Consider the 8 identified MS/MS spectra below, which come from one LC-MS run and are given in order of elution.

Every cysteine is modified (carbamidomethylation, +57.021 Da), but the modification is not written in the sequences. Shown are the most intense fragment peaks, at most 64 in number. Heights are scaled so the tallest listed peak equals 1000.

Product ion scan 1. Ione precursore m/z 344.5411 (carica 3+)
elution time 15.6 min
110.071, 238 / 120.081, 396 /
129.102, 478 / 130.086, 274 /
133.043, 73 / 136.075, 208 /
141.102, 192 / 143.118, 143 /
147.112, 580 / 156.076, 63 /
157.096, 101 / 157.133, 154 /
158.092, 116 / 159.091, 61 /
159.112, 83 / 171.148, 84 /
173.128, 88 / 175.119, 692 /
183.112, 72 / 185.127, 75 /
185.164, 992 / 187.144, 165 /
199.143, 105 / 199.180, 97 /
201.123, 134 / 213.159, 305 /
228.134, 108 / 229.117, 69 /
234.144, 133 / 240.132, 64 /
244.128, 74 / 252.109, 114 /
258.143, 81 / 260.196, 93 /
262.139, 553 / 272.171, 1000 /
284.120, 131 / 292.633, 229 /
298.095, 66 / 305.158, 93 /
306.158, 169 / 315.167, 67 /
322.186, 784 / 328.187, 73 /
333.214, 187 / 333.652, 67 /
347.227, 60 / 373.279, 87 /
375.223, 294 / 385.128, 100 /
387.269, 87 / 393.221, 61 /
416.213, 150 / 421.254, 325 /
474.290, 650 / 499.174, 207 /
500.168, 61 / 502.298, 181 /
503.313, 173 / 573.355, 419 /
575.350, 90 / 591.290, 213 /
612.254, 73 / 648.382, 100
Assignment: KETGLGLSVK
Match probability: 0.90
Alternatives: none close
Bond coverage: 5 of 9
Observed mass: 1030.601 Da
Order not shown by the fragments: K1-E2, T3-G4, G6-L7, S8-V9
Assignments: 147.112 y1; 129.102 y1-H2O; 130.086 y1-NH3; 333.214 y3; 503.313 y5; 416.213 b4; 258.143 b2; 240.132 b2-H2O

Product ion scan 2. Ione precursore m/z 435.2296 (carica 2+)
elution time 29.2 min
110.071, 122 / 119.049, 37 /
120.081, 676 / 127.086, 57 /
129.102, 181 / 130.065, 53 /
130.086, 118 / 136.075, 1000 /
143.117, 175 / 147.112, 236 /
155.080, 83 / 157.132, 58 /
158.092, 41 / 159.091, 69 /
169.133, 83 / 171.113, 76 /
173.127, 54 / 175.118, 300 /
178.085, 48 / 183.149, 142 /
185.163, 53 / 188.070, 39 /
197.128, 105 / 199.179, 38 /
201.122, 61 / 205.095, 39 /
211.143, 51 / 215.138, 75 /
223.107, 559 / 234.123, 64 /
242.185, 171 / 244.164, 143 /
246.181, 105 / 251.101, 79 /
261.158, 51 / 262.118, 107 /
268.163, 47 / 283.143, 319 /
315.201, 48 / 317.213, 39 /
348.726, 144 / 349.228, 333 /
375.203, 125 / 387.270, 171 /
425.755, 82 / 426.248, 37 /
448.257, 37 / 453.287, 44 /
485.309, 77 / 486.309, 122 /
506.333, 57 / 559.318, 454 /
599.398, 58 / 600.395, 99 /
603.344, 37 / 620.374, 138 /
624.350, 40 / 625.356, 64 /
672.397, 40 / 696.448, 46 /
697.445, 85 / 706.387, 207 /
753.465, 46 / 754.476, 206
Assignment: YFGDVLR
Match probability: 0.95
Alternatives: none close
Bond coverage: 4 of 6
Observed mass: 868.445 Da
Order not shown by the fragments: G3-D4, V5-L6
Assignments: 136.075 Imm-Y; 120.081 Imm-F; 559.318 y5; 283.143 a2; 175.118 y1; 706.387 y6; 387.270 y3; 158.092 y1-NH3

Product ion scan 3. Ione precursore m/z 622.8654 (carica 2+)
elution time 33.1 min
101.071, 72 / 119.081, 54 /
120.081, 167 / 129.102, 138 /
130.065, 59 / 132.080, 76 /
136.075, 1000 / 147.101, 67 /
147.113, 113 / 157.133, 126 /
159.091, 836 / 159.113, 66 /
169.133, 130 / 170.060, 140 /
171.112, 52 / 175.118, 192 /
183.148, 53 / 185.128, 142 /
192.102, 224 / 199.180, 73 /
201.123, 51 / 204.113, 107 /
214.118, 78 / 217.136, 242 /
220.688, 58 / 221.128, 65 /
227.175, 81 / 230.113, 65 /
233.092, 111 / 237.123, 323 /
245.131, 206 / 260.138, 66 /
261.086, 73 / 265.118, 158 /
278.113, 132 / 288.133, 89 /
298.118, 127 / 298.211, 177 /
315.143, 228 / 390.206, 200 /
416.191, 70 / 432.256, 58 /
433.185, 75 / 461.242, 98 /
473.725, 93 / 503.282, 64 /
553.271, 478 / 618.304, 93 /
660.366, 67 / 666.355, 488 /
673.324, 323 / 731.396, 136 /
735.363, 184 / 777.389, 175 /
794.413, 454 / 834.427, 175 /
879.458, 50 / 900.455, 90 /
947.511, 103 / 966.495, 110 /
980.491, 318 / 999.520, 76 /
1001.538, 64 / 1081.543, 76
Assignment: AIILVTSDVSAR
Match probability: 0.90
Alternatives: none close
Bond coverage: 6 of 11
Observed mass: 1243.716 Da
Order not shown by the fragments: A1-I2, T6-D8, V9-A11
Assignments: 175.118 y1; 735.363 y7; 298.211 b3; 834.427 y8; 185.128 b2; 157.133 a2; 947.511 y9; 432.256 y4
Probable second peptide in the scan: YTWQIYSQR, 2+, precursor 622.81. Ions: 265.118 b2; 390.206 y3; 553.271 y4; 666.355 y5; 794.413 y6; 980.491 y7; 1081.543 y8

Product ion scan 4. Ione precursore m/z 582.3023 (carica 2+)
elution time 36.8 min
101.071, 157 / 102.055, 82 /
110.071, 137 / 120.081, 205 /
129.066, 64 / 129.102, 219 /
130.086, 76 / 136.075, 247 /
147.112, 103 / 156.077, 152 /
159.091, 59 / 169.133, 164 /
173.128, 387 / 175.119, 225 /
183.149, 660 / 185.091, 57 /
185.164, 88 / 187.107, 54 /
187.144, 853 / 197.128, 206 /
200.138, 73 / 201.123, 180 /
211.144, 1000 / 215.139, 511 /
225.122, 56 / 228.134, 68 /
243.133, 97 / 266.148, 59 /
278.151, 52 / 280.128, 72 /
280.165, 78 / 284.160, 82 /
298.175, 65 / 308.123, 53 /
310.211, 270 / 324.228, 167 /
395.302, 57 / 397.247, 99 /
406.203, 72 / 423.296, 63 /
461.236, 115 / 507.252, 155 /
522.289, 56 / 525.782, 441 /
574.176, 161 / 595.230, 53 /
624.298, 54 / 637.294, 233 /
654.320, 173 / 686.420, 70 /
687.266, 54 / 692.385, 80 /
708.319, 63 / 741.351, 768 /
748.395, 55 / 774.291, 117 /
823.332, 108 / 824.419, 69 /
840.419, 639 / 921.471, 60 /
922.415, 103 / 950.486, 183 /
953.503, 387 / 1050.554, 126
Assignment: ELPSIFDGSAK
Match probability: 0.90
Alternatives: none close
Bond coverage: 4 of 10
Observed mass: 1162.590 Da
Order not shown by the fragments: E1-L2, S4-I5, F6-A10
Assignments: 215.139 a2; 129.102 y1-H2O; 120.081 Imm-F; 201.123 y2-NH3; 461.236 y9^2+; 147.112 y1; 243.133 b2; 102.055 a1; 130.086 y1-NH3; 200.138 y2-H2O; 824.419 y8; 921.471 y9; 225.122 b2-H2O; 522.289 b5-H2O; 624.298 y6

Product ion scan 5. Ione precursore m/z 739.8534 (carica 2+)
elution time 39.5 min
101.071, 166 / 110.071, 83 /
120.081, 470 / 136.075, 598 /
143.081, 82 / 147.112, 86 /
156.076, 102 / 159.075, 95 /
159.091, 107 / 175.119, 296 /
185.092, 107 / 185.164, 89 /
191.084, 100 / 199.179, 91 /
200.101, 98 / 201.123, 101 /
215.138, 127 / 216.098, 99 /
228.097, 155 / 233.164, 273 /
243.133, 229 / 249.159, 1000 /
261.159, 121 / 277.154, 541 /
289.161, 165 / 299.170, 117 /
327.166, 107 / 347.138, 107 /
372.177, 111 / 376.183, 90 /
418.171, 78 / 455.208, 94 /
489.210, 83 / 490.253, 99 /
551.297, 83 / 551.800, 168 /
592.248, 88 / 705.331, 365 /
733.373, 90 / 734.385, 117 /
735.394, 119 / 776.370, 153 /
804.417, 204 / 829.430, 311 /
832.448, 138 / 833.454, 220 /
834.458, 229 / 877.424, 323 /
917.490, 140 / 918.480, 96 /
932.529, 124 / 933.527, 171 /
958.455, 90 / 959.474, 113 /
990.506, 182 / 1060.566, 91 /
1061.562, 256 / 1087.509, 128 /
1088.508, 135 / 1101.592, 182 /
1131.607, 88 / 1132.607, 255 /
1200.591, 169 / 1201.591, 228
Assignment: SMQAAITAIEQCR
Match probability: 0.90
Alternatives: none close
Bond coverage: 8 of 12
Observed mass: 1477.692 Da
Order not shown by the fragments: S1-Q3, E10-C12
Assignments: 705.331 y5; 877.424 y7; 175.119 y1; 990.506 y8; 101.071 Imm-Q; 776.370 y6; 347.138 b3; 191.084 a2; 592.248 y4; 489.210 b5; 418.171 b4

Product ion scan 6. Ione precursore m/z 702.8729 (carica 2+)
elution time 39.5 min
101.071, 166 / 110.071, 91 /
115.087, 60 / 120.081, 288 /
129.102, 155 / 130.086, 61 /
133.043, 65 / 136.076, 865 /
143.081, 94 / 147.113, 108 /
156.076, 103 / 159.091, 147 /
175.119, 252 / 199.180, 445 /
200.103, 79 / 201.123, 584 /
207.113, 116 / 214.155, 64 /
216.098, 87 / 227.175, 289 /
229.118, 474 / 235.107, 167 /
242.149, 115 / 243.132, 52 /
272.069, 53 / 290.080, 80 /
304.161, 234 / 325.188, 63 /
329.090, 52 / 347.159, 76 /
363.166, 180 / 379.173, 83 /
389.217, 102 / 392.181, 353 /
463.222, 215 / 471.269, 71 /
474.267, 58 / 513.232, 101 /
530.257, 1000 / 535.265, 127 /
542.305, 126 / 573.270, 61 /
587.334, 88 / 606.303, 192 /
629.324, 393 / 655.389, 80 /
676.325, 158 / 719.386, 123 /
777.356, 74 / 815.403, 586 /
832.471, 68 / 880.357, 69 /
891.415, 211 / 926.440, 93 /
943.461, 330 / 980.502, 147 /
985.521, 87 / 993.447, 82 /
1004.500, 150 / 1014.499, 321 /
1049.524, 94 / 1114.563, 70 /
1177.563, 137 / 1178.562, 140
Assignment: LLEGCLIAGVGM[Oxidation]R
Match probability: 0.99
Alternatives: none close
Bond coverage: 8 of 12
Taxon: Arabidopsis thaliana
Observed mass: 1403.731 Da
Order not shown by the fragments: G4-C5, G9-V10, G11-M12
Assignments: 199.180 a2; 227.175 b2; 175.119 y1; 606.303 y6; 1178.562 y11; 535.265 y5; 542.305 y6-CH4SO; 719.386 y7; 1049.524 y10; 985.521 y10-CH4SO; 379.173 y3; 655.389 y7-CH4SO; 471.269 y5-CH4SO; 1114.563 y11-CH4SO; 832.471 y8; 133.043 Imm-C(cam); 573.270 b5
Probable second peptide in the scan: DIYAQWVPEER, 2+, precursor 703.34. Ions: 229.118 b2; 304.161 y2; 392.181 b3; 530.257 y4; 629.324 y5; 777.356 b6; 815.403 y6; 943.461 y7; 1014.499 y8; 1177.563 y9

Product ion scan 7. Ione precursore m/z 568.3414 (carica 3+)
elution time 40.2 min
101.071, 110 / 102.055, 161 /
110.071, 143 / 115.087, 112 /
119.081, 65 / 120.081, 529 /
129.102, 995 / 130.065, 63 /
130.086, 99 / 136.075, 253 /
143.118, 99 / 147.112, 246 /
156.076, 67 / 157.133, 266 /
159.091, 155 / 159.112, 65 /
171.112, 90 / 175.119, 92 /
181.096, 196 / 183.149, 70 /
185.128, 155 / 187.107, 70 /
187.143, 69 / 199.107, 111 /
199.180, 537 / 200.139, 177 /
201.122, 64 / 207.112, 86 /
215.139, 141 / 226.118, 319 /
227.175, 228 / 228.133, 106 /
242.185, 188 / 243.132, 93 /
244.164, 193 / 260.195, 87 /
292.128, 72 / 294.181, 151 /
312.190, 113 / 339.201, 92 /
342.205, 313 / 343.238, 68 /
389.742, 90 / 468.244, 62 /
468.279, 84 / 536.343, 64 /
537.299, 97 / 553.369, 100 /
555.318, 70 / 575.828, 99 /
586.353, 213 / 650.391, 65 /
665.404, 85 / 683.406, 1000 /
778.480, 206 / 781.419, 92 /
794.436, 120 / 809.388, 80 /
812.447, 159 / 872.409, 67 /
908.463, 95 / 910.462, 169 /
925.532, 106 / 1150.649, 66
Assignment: LKPTLPQIEPPQTLK
Match probability: 0.99
Alternatives: none close
Bond coverage: 8 of 14
Observed mass: 1702.002 Da
Order not shown by the fragments: L1-K2, P3-L5, P6-Q7, P11-T13
Assignments: 683.406 y6; 129.102 y1-H2O; 342.205 y6^2+; 147.112 y1; 586.353 y5; 778.480 b7; 242.185 b2; 102.055 Imm-E; 812.447 y7; 294.181 internal PTL-H2O; 794.436 y7-H2O; 312.190 internal PTL; 101.071 Imm-Q; 925.532 y8; 553.369 b5; 575.828 y10^2+; 130.086 y1-NH3; 537.299 internal PTLPQ; 339.201 internal LPQ; 389.742 b7^2+; 260.195 y2; 1150.649 y10; 536.343 b5-NH3; 468.244 internal PQIE

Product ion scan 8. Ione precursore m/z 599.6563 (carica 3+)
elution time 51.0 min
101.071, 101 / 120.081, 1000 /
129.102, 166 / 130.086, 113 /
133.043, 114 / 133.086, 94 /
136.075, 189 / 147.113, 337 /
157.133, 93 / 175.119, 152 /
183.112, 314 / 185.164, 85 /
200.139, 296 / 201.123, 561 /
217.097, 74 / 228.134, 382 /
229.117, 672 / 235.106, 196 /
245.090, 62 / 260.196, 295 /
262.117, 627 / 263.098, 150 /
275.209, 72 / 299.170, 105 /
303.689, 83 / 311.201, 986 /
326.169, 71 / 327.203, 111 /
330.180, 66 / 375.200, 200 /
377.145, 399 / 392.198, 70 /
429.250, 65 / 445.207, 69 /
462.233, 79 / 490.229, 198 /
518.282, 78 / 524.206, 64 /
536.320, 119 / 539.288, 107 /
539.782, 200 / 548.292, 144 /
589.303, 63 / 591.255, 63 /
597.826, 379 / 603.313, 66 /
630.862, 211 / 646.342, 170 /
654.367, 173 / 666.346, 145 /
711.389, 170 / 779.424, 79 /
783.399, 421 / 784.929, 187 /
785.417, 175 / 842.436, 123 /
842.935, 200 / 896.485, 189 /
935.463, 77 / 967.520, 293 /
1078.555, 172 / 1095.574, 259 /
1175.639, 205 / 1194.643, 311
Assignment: IDFNIVQAIHQEELK
Match probability: 0.99
Alternatives: none close
Bond coverage: 13 of 14
Observed mass: 1795.947 Da
Order not shown by the fragments: none
Assignments: 120.081 Imm-F; 229.117 b2; 262.117 internal FN; 201.123 a2; 783.399 y6; 377.145 internal DFN; 228.134 internal NI; 597.826 y10^2+; 147.113 y1; 1194.643 y10; 200.139 internal NI-CO; 260.196 y2; 967.520 y8; 1095.574 y9; 842.935 y14^2+ iso1; 375.200 internal FNI; 539.782 y9-NH3^2+; 490.229 b4; 896.485 y7; 784.929 y13^2+; 654.367 y11^2+; 1078.555 y9-NH3; 711.389 y12^2+; 646.342 y5; 129.102 y1-H2O; 548.292 y9^2+; 842.436 y14^2+; 130.086 y1-NH3; 327.203 internal NIV; 539.288 y9-H2O^2+; 299.170 internal VQA; 101.071 Imm-Q; 462.233 a4; 518.282 y4; 392.198 y6^2+; 603.313 b5; 524.206 internal HQEE

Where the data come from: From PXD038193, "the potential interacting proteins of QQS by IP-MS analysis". Biological source: Arabidopsis thaliana. The study looks for proteins that interact with QQS in Arabidopsis anthers at flower stages 12-15. Anthers from plants overexpressing tagged QQS (35S:QQS-Flag or 35S:QQS-GFP) and from wild type were immunoprecipitated with anti-FLAG or anti-GFP and analysed by MS. Wild type serves as the background control for each tag. The sample: material: anthers; time: flower stage 12-15; genotype: wild type; extract: anti-FLAG immunoprecipitation. Digestion was done with trypsin. Instrument: LTQ (fragmentation by HCD).